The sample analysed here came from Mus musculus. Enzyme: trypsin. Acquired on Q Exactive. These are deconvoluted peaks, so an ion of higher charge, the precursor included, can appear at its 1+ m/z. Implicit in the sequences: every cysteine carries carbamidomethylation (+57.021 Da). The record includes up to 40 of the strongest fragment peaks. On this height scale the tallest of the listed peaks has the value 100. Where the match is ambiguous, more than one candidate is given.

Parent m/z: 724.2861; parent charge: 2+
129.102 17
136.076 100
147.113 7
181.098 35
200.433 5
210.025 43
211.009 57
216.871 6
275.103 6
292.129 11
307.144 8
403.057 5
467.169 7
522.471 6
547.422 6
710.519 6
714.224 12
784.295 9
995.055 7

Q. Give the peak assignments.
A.
| m/z | ion |
|---|---|
| 129.102 | y1-H2O |
| 136.076 | immonium Y |
| 147.113 | y1 |
| 275.103 | b2-NH3 |
| 292.129 | b2 |
| 307.144 | y2 |
| 467.169 | y3 |
| 714.224 | y5 |

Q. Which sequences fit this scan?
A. YQAELESCCCK
Certainty: high
Other possibilities: none found